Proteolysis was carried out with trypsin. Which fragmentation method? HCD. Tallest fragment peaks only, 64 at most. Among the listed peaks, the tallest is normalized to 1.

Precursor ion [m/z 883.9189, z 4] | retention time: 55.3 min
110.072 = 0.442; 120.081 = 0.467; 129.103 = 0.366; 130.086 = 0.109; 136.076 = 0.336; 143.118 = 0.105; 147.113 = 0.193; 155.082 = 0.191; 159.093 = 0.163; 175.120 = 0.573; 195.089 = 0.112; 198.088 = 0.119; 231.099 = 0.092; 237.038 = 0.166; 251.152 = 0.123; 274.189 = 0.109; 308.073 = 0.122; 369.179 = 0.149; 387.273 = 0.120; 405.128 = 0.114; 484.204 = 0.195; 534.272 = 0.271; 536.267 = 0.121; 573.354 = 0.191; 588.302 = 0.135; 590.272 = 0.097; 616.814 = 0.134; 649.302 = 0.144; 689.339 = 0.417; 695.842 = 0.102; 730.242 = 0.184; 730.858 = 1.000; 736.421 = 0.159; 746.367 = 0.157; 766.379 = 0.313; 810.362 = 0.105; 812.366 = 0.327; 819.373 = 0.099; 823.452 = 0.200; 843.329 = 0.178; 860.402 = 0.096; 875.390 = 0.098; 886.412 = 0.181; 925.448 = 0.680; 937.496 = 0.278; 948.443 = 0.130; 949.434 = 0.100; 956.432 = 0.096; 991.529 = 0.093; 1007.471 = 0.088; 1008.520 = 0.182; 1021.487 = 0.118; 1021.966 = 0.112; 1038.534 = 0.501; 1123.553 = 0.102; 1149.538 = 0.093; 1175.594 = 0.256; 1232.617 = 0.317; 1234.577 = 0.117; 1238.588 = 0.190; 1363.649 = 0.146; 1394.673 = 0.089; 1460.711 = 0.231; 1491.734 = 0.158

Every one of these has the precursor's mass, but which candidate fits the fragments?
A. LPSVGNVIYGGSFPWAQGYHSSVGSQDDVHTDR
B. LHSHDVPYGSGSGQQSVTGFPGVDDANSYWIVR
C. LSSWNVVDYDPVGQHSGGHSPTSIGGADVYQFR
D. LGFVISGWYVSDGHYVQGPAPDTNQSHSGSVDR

Candidate B. Matched b and y fragment ions: 1 for A, 18 for B, 2 for C and 1 for D.

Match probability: 0.99
Identified fragments:
y1 175.12
immonium F 120.08
immonium H 110.07
b6 689.34
immonium Y 136.08
y7 937.50
y6 823.45
internal PGVDD 484.20
y4 573.35
y10 1238.59
y8 1008.52
immonium W 159.09
y5 736.42
y13 1491.73
y13++ 746.37
internal PGVD 369.18
b2 251.15
y3 387.27
b20++ 1021.49
y2 274.19
b16-H2O++ 810.36
y9 1123.55
b16++ 819.37
b5 590.27
b17-NH3++ 860.40
y12 1394.67